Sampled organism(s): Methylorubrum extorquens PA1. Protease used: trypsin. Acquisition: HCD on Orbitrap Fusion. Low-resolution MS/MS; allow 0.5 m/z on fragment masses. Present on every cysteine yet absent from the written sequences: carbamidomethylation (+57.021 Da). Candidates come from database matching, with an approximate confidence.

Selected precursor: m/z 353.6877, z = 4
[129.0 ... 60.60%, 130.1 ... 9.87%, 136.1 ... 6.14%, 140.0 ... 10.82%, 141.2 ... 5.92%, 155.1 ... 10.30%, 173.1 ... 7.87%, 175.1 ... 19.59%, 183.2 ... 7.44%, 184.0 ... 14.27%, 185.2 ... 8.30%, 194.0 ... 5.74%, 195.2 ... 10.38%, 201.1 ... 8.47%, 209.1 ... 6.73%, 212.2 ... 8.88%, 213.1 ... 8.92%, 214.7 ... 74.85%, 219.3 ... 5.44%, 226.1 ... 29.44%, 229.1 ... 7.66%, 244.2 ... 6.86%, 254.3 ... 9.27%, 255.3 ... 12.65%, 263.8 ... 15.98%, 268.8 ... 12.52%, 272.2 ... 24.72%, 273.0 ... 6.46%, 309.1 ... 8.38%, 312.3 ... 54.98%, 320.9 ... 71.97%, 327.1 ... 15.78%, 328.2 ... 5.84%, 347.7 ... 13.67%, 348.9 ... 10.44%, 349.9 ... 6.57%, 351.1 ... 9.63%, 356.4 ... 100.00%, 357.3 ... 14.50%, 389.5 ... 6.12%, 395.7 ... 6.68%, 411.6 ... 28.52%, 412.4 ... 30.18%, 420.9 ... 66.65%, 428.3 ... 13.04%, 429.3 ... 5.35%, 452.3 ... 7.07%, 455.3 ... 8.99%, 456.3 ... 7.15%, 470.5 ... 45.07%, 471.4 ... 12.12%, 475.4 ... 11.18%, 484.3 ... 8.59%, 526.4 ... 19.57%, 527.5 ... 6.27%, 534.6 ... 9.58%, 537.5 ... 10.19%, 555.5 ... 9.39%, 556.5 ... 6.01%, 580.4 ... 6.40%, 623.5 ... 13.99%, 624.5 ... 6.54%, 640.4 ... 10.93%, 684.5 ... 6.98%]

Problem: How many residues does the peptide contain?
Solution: The peptide is 12 residues long.

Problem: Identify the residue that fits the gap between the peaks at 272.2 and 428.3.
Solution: The gap equals 156.1 and corresponds to arginine (R), which has a residue mass of 156.1.

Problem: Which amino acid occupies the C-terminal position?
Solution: That is arginine (R).

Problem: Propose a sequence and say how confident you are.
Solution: QTDKVEAPDRPR
Est. probability: 99%

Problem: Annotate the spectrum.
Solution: 175.1 is y1, 212.2 is b2-H2O, 213.1 is b2-NH3, 214.7 is y3^2, 254.3 is y2-H2O, 272.2 is y2, 320.9 is y5^2, 327.1 is b3-H2O, 356.4 is y6^2, 420.9 is y7^2, 428.3 is y3, 455.3 is b4-H2O, 470.5 is y8^2, 534.6 is y9^2, 640.4 is y5

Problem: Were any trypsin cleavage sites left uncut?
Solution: Missed sites: 1, after K4.

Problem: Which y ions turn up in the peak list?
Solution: y1, y2, y3, y5, y6, y7, y8 and y9.

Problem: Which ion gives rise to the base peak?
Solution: Peak at m/z 356.4, assigned y6^2: the last 6 residues (APDRPR), charge 2+.